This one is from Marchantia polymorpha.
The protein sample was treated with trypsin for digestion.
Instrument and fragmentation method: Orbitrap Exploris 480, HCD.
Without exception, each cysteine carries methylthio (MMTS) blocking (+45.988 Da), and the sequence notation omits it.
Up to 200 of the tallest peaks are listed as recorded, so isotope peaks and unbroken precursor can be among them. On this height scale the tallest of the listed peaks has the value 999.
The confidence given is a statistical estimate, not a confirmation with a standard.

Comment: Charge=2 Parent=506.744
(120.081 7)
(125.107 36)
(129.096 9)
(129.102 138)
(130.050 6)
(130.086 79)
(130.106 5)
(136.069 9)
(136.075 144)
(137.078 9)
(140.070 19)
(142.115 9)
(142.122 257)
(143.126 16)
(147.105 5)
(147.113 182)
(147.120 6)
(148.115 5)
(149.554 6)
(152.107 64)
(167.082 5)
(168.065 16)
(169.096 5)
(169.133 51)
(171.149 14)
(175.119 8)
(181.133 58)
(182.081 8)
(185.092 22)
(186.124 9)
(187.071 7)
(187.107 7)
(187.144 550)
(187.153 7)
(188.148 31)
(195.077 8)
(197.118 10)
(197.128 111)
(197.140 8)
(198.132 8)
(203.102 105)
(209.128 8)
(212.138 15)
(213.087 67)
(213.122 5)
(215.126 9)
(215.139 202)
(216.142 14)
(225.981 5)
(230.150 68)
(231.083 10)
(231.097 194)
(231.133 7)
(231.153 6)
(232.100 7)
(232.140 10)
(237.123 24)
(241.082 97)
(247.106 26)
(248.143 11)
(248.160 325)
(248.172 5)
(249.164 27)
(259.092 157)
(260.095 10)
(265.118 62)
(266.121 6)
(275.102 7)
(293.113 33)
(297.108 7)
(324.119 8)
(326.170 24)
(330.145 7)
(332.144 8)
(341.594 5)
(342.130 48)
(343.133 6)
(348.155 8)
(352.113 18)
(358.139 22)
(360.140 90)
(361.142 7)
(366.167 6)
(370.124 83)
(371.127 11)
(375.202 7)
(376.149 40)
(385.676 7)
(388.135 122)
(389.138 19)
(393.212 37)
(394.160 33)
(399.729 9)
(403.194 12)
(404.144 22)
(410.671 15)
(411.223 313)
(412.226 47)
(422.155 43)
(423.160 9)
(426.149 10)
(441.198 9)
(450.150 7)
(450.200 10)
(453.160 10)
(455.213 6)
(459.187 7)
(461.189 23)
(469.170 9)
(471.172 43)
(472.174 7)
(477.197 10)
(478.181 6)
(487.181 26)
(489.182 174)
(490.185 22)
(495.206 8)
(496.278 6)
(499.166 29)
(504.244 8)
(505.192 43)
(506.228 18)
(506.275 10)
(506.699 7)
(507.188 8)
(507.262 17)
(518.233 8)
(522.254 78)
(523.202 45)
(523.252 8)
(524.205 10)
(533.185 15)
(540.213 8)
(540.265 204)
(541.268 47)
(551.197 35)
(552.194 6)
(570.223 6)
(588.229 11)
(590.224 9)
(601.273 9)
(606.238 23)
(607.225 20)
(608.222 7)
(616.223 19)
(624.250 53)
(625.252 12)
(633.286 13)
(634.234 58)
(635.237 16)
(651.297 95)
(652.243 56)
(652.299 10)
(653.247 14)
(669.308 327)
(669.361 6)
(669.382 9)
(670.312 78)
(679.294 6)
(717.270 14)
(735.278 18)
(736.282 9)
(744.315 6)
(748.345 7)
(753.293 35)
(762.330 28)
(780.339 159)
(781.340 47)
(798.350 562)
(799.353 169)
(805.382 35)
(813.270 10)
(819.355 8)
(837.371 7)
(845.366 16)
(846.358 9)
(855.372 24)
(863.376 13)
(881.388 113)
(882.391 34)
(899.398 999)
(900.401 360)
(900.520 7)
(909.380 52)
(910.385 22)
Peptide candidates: {"ITEEEYTK": "confident, 99%"}
Elemental formula: C44H69N9O18
Explained intensity: 79%
Bond coverage: 7 of 7
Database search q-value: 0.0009
Stretches of unproven order: none
Peak identities:
147.113 y1
248.160 y2
411.223 y3
540.265 y4
669.308 y5
798.350 y6
899.398 y7
450.200 y7^2
215.139 b2
129.102 y1-H2O
130.086 y1-NH3
230.150 y2-H2O
231.133 y2-NH3
393.212 y3-H2O
522.254 y4-H2O
651.297 y5-H2O
780.339 y6-H2O
881.388 y7-H2O
441.198 y7-H2O^2
197.128 b2-H2O
326.170 b3-H2O
455.213 b4-H2O
187.144 a2
203.102 internal-TE-CO
213.087 internal-TE-H2O
231.097 internal-TE
237.123 internal-YT-CO
241.082 internal-EE-H2O
247.106 internal-YT-H2O
259.092 internal-EE
265.118 internal-YT
275.102 internal-EY-H2O
293.113 internal-EY
342.130 internal-TEE-H2O
360.140 internal-TEE
370.124 internal-EEE-H2O
376.149 internal-EYT-H2O
388.135 internal-EEE
394.160 internal-EYT
404.144 internal-EEY-H2O
422.155 internal-EEY
489.182 internal-TEEE
523.202 internal-EEYT
551.197 internal-EEEY
136.075 imm. Y
130.106 y1-H2O 13C
137.078 imm. Y 13C
148.115 y1 13C
188.148 a2 13C
198.132 b2-H2O 13C
216.142 b2 13C
232.100 internal-TE 13C
249.164 y2 13C
260.095 internal-EE 13C
266.121 internal-YT 13C
343.133 internal-TEE-H2O 13C
361.142 internal-TEE 13C
371.127 internal-EEE-H2O 13C
389.138 internal-EEE 13C
412.226 y3 13C
423.160 internal-EEY 13C
490.185 internal-TEEE 13C
524.205 internal-EEYT 13C
541.268 y4 13C
652.299 y5-H2O 13C
670.312 y5 13C
781.340 y6-H2O 13C
799.353 y6 13C
882.391 y7-H2O 13C
900.401 y7 13C